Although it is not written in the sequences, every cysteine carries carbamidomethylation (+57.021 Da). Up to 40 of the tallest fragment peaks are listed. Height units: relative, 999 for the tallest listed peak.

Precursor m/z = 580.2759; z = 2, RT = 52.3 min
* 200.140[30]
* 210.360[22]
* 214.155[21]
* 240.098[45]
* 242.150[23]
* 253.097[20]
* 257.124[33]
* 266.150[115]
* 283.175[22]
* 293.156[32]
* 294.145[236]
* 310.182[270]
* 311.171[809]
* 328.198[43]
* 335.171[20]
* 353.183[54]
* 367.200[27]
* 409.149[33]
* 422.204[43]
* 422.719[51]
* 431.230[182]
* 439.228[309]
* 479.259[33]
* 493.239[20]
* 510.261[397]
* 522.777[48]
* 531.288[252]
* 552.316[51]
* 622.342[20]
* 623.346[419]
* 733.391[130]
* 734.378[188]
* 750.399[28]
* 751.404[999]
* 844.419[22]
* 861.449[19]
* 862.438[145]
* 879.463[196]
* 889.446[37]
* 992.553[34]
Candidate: S[Phospho]LQQLAEER[Label:13C(6)]
Probability: 0.99
Theoretical neutral mass: 1158.5377 Da
Error: -0.4 ppm
Matched intensity: 84%
Neutral mass: 1158.537 Da
Peak assignments: 214.155 -> int LQ-28; 242.150 -> int LQ; 253.097 -> a2; 257.124 -> int QQ; 293.156 -> y2-17; 310.182 -> y2; 311.171 -> b3-98; 367.200 -> y6-18^2; 409.149 -> b3; 431.230 -> y7-18^2; 439.228 -> y3; 493.239 -> y4-17; 510.261 -> y4; 531.288 -> precursor-98^2; 552.316 -> b5-98; 623.346 -> y5; 733.391 -> y6-18; 734.378 -> y6-17; 751.404 -> y6; 861.449 -> y7-18; 862.438 -> y7-17; 879.463 -> y7; 992.553 -> y8

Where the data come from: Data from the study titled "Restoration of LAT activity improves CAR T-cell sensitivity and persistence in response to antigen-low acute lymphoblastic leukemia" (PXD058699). The sample originates from Homo sapiens. Sample details: strain: Jurkat (CD22BBz CAR clone) co-incubated with NALM6; material: cells; time: 15 min co-incubation; extract: phosphopeptides (TiO2 and Fe-NTA enrichment); fraction: high pH fraction 5. The digestion used trypsin. Mass spectrometer: Q Exactive HF-X. Fragmentation method: HCD.